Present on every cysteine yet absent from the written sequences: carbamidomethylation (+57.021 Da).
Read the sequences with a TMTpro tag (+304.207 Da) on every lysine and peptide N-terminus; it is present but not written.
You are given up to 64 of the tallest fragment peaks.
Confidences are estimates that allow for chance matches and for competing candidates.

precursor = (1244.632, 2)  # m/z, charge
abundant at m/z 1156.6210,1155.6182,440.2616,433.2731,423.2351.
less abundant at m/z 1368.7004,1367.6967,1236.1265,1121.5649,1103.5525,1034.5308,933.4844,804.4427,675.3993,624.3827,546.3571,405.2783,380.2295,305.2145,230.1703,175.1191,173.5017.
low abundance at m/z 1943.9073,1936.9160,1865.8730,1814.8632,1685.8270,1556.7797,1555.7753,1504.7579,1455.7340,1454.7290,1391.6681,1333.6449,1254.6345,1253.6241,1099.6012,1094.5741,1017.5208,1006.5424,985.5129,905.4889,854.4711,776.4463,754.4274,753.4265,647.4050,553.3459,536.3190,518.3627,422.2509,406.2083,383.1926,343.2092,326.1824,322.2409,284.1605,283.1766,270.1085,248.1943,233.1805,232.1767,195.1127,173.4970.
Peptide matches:
1. QLEEETSPDGIMTEALPPAR (confidence 99%)
Modified residues: only the fixed ones; Elemental formula: C100[13C]7H175N25[15N]2O38S; Theoretical neutral mass: 2487.2488 Da; Explained intensity: 82%; Bond coverage: 16 of 19; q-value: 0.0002; Protein: NADH dehydrogenase [ubiquinone] 1 beta subcomplex subunit 9 (Ndufb9, B5DER0); Protein's organism: Rattus norvegicus; Measured neutral mass: 2487.249 Da; Order taken from the database: P8-D9, G10-I11, P18-A19
Assigned peaks: y1 at 175.1191, int(PP) at 195.1127, int(PDG) at 270.1085, cleaved tag at 305.2145, y3-NH3 at 326.1824, y3 at 343.2092, int(PDGI) at 383.1926, a1 at 405.2783, y4-H2O at 422.2509, y4-NH3 at 423.2351, b1 at 433.2731, y4 at 440.2616, a2 at 518.3627, y5-NH3 at 536.3190, b2 at 546.3571, y5 at 553.3459, y6 at 624.3827, a3 at 647.4050, b3 at 675.3993, y7 at 753.4265, a4 at 776.4463, b4 at 804.4427, y8 at 854.4711, a5 at 905.4889, b5 at 933.4844, y9 at 985.5129, a6 at 1006.5424, b6 at 1034.5308, b7-H2O at 1103.5525, b7 at 1121.5649, y11 at 1155.6182, y11 isotope at 1156.6210, precursor-NH3 2+ at 1236.1265, y12-NH3 at 1253.6241, y12-NH3 isotope at 1254.6345, b9 at 1333.6449, y13 at 1367.6967, y14 at 1454.7290, y14 isotope at 1455.7340, y15 at 1555.7753, y15 isotope at 1556.7797

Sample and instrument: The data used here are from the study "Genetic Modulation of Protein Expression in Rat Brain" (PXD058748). Origin (species): Rattus norvegicus. Recorded for this sample: material: whole brain. Digestion of the proteins employed trypsin. Instrument: Orbitrap Fusion, HCD.